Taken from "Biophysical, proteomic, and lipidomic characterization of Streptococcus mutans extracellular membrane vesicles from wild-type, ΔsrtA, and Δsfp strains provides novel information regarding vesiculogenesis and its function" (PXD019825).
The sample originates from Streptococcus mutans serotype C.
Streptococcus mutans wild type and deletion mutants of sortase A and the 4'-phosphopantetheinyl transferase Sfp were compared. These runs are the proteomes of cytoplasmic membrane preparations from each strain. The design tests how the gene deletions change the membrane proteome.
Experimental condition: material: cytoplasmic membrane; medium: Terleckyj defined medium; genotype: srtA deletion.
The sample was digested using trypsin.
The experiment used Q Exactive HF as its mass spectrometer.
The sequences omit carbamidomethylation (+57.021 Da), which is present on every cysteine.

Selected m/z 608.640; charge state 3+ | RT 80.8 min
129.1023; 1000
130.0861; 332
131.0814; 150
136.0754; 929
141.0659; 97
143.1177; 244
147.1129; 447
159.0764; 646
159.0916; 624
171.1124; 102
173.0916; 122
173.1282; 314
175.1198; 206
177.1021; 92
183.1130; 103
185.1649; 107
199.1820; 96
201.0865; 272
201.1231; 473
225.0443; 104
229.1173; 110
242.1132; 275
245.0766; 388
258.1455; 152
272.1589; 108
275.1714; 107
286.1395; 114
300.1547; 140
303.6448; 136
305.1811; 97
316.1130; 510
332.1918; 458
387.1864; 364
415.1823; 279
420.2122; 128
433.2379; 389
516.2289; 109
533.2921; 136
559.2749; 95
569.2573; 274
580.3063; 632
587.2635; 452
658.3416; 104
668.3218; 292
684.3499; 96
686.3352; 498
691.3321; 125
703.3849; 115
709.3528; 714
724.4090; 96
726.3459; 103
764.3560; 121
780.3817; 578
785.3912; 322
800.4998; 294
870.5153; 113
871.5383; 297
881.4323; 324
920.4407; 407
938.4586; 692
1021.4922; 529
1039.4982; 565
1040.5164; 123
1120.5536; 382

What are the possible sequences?
1) TGLDEAVVTGTAEFTGQK	very strong, 99%

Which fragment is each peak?
- 129.1023: y1-H2O
- 130.0861: y1-NH3
- 131.0814: a2
- 141.0659: b2-H2O
- 143.1177: int GL-CO
- 147.1129: y1
- 159.0764: b2
- 171.1124: int GL
- 173.0916: int TA
- 173.1282: int VT-CO
- 183.1130: int VT-H2O
- 201.0865: int EA
- 201.1231: int VT
- 229.1173: int LD
- 245.0766: int DE
- 258.1455: y2-NH3
- 272.1589: b3
- 275.1714: y2
- 286.1395: int GLD
- 300.1547: int EAV
- 316.1130: int DEA
- 332.1918: y3
- 387.1864: b4
- 415.1823: int GLDE
- 433.2379: y4
- 516.2289: b5
- 569.2573: b6-H2O
- 580.3063: y5
- 587.2635: b6
- 658.3416: a7
- 668.3218: b7-H2O
- 686.3352: b7
- 691.3321: y6-H2O
- 709.3528: y6
- 780.3817: y7
- 785.3912: b8
- 881.4323: y8
- 920.4407: y9-H2O
- 938.4586: y9
- 1021.4922: y10-H2O
- 1039.4982: y10
- 1120.5536: y11-H2O